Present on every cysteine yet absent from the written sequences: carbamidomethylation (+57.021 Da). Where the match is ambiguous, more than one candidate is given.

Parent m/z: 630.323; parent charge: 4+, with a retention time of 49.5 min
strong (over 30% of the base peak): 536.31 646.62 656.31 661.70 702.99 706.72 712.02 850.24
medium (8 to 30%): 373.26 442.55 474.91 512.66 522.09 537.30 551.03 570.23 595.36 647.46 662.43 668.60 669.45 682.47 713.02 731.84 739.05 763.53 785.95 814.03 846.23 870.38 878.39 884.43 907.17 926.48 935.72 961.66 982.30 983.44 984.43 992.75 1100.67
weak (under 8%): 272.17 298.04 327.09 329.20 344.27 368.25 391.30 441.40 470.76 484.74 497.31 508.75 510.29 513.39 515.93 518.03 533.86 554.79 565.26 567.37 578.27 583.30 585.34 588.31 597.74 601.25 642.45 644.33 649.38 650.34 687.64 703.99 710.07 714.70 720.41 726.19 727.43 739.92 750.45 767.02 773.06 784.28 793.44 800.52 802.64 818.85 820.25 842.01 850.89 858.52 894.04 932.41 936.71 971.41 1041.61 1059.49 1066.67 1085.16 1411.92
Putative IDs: {"AVCKPVRCPAPVSFENGIYTPR": 0.99}
Chemical formula: C111H176N32O31S2; Monoisotopic mass: 2517.2621 Da; Backbone bonds with an ion: 11 of 21; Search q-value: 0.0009; Protein: Complement C2 (C2, P06681)
Assignments: 272.17 = y_2 | 373.26 = y_3 | 536.31 = y_4 | 537.30 = y_4 13C | 570.23 = b_10^2+ | 649.38 = y_5 | 661.70 = b_18^3+ | 668.60 = b_12^2+ | 702.99 = b_13-H2O^2+ | 706.72 = y_6 | 712.02 = b_13^2+ | 793.44 = b_7-H2O | 850.24 = b_15^2+ | 907.17 = b_16^2+ | 926.48 = b_17-H2O^2+ | 935.72 = b_17^2+ | 971.41 = b_8 | 982.30 = y_17^2+

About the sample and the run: The sample was taken from Homo sapiens. Sample details: material: blood plasma, immunodepleted of 14 abundant proteins. The digesting enzyme was trypsin. These are CID spectra acquired on LTQ Orbitrap Elite. Fragment masses are of low resolution, good to about 0.5 m/z.